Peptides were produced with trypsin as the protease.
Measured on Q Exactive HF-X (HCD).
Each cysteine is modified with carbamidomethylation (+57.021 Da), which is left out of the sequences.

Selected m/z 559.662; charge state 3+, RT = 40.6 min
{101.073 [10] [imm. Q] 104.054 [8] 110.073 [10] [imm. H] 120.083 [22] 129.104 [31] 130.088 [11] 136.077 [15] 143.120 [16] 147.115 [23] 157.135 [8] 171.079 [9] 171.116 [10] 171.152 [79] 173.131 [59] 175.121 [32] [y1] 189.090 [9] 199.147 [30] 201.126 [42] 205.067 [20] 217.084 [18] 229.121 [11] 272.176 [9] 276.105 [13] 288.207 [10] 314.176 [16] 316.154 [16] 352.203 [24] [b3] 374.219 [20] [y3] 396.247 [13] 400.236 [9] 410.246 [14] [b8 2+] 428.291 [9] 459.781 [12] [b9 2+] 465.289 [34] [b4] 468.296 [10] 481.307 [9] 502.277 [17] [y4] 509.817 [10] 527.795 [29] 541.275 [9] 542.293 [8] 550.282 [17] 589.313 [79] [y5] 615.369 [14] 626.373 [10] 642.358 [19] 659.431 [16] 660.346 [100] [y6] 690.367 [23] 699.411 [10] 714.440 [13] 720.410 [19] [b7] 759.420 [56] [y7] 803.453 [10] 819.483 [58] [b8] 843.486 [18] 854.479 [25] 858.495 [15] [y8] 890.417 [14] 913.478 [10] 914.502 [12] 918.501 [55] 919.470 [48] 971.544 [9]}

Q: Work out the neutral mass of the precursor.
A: Evaluating 3 × (m/z − 1.00728) gives 1675.964 Da.

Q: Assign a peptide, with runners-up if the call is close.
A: {"ITHLPTGVVVASQAQR": "99%"}

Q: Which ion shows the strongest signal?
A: m/z 660.346 is y6: the last 6 residues (ASQAQR), charge 1+.

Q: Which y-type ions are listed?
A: y1, y3, y4, y5, y6, y7 and y8.

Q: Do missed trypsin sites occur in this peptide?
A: Count: 0.